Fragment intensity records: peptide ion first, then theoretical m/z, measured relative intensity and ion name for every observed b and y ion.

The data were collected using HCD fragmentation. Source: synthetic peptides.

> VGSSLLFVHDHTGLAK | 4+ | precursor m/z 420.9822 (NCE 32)
> [1124.585:10] = y10
> [977.516:19] = y9
> [878.448:46] = y8
> [741.389:40] = y7
> [719.396:13] = y13(2+)
> [675.880:13] = y12(2+)
> [626.362:33] = y6
> [619.338:78] = y11(2+)
> [562.796:72] = y10(2+)
> [489.262:36] = y9(2+)
> [444.245:4] = b5
> [439.728:100] = y8(2+)
> [413.228:2] = y11(3+)
> [388.255:17] = y4
> [371.198:4] = y7(2+)
> [331.234:4] = y3
> [331.161:4] = b4
> [313.685:2] = y6(2+)
> [293.487:2] = y8(3+)
> [244.129:2] = b3
> [218.150:32] = y2
> [157.097:19] = b2
> [147.113:29] = y1

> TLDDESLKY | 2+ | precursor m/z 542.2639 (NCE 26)
> [982.473:7] = y8
> [902.447:2] = b8
> [869.389:100] = y7
> [774.352:2] = b7
> [754.362:10] = y6
> [661.268:2] = b6
> [639.335:5] = y5
> [574.235:1] = b5
> [510.292:5] = y4
> [491.740:4] = y8(2+)
> [445.193:2] = b4
> [435.198:1] = y7(2+)
> [423.260:2] = y3
> [330.166:5] = b3
> [310.176:10] = y2
> [215.139:32] = b2
> [182.081:9] = y1

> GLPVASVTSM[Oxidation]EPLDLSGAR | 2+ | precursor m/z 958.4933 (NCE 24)
> [1745.874:1] = y17
> [1741.868:1] = b18
> [1670.831:1] = b17
> [1648.821:2] = y16
> [1613.809:1] = b16
> [1549.753:12] = y15
> [1526.777:2] = b15
> [1478.716:22] = y14
> [1413.693:2] = b14
> [1391.683:11] = y13
> [1298.666:1] = b13
> [1292.615:50] = y12
> [1191.567:23] = y11
> [1185.582:1] = b12
> [1104.535:11] = y10
> [1088.529:8] = b11
> [959.487:4] = b10
> [957.500:16] = y9
> [929.983:1] = y18(2+)
> [873.441:100] = y17(2+)
> [828.457:30] = y8
> [824.914:1] = y16(2+)
> [812.451:2] = b9
> [775.380:4] = y15(2+)
> [739.861:1] = y14(2+)
> [731.405:1] = y7
> [725.419:7] = b8
> [696.345:1] = y13(2+)
> [646.811:2] = y12(2+)
> [624.372:8] = b7
> [618.321:5] = y6
> [596.287:1] = y11(2+)
> [525.303:8] = b6
> [503.294:9] = y5
> [438.271:17] = b5
> [390.210:11] = y4
> [367.234:7] = b4
> [303.178:7] = y3
> [268.166:25] = b3
> [246.156:1] = y2
> [175.119:3] = y1
> [171.113:1] = b2